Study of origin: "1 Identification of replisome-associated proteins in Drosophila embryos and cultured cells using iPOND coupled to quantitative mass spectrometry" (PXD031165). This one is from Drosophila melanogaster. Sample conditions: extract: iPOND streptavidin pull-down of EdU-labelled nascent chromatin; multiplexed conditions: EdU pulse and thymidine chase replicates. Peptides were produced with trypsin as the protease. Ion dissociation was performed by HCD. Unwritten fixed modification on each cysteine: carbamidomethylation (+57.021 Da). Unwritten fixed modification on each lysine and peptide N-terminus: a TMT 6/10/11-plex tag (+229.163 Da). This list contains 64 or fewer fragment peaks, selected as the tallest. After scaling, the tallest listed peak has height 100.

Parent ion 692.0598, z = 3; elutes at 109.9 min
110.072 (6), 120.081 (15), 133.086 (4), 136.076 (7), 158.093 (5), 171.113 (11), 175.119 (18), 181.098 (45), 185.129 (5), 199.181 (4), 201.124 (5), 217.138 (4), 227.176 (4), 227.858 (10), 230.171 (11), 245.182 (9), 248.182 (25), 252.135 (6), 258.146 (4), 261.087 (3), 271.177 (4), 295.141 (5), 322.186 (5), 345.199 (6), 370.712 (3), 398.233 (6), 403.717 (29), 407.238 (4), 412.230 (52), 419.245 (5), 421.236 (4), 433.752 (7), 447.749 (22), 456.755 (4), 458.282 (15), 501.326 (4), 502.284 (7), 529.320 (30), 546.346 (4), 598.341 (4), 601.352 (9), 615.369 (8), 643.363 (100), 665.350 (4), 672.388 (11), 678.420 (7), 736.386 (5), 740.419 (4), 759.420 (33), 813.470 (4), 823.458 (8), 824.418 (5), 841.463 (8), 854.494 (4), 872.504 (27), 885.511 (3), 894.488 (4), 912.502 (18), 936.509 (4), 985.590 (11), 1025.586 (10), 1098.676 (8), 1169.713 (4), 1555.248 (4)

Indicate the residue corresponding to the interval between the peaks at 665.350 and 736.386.
Gap 71.036: alanine (A), residue mass 71.037.

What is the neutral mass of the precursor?
2073.158 Da, obtained as 3 × (m/z − 1.00728).

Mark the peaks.
y(1)+ +R at 175.12, y(3)+ +ML at 419.25, y(5)+ +VM(ox) at 665.35, y(6)+ +A at 736.39, y(8)+ +LS at 936.51, b(1)+ +D at 345.20, b(2)+ +L at 458.28, b(3)+ +A at 529.32, b(4)+ +N at 643.36, b(5)+ +P at 740.42, b(6)+ +T at 841.46, b(7)+ +A at 912.50, b(8)+ +L at 1025.59, y(1)-NH3+ at 158.09, y(2)-NH3+ at 271.18, y(4)-CH4SO+ at 502.28, y(5)-CH4SO+ at 601.35, y(6)-CH4SO+ at 672.39, y(7)-CH4SO+ at 759.42, y(8)-CH4SO+ at 872.50, y(9)-CH4SO+ at 985.59, y(10)-CH4SO+ at 1098.68, y(11)-CH4SO+ at 1169.71, b(6)-H2O+ at 823.46, b(7)-H2O+ at 894.49, a(3)+ at 501.33, a(4)+ at 615.37, a(6)+ at 813.47, internal SAV at 258.15, whole tag at 230.17

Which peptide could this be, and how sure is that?
DLANPTALLLSAVM(ox)MLR (0.95)

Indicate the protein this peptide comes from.
Probable isocitrate dehydrogenase [NAD] subunit alpha, mitochondrial (Idh3a, Q9VWH4), residues 315 to 331.